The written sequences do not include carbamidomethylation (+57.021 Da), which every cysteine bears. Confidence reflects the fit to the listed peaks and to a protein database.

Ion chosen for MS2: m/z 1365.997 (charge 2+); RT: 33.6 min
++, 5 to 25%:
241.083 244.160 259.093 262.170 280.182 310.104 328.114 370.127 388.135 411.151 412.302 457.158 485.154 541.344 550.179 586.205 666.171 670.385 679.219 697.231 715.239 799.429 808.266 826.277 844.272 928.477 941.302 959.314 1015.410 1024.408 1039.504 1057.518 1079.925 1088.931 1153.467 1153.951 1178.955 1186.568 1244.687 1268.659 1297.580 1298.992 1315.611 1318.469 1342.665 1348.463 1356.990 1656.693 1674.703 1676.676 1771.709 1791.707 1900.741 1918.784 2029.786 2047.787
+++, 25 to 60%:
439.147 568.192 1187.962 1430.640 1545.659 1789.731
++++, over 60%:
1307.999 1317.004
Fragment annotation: {"280.182": "y2", "412.302": "y3", "541.344": "y4", "670.385": "y5", "799.429": "y6", "928.477": "y7", "1057.518": "y8", "1186.568": "y9", "1315.611": "y10", "1430.640": "y11", "1545.659": "y12", "1674.703": "y13", "1789.731": "y14", "1918.784": "y15", "2047.787": "y16", "1024.408": "y16++", "1088.931": "y17++", "1153.467": "y18++", "259.093": "b2", "262.170": "y2-H2O", "1039.504": "y8-H2O", "1297.580": "y10-H2O", "1656.693": "y13-H2O", "1771.709": "y14-H2O", "1900.741": "y15-H2O", "2029.786": "y16-H2O", "1015.410": "y16-H2O++", "1079.925": "y17-H2O++", "1187.962": "y19-H3PO4++", "241.083": "b2-H2O", "328.114": "b3-H3PO4", "457.158": "b4-H3PO4", "586.205": "b5-H3PO4", "666.171": "b5-H2O", "715.239": "b6-H3PO4", "844.272": "b7-H3PO4", "959.314": "b8-H3PO4", "1317.004": "precursor-H3PO4++", "1356.990": "precursor-H2O++", "370.127": "int. EEE-H2O", "388.135": "int. EEE"}
Proposed peptide: EES(ph)EEEEDEDDEEEEEEEK(+4)EK(+4)
How sure: near certain
Elemental formula: C102H144[2H]8N23O62P | Theoretical neutral mass: 2729.9688 Da | Intensity explained: 62% | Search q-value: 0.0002 | Protein: Protein DEK (DEK, P35659) | Protein positions: 30-50 | Organism: Homo sapiens | Precursor neutral mass: 2729.979 Da

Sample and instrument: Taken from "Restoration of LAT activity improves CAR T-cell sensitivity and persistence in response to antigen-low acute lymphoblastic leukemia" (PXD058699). Species sampled: Homo sapiens. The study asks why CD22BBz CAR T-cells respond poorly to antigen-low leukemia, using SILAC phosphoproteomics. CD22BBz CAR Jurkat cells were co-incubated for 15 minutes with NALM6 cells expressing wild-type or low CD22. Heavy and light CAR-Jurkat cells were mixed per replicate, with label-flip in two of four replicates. The sample: strain: Jurkat (CD22BBz CAR clone) co-incubated with NALM6; material: cells; time: 15 min co-incubation; extract: phosphopeptides (TiO2 and Fe-NTA enrichment); fraction: high pH fraction 11. Digestion: trypsin. Recorded with HCD fragmentation (instrument: Q Exactive HF-X).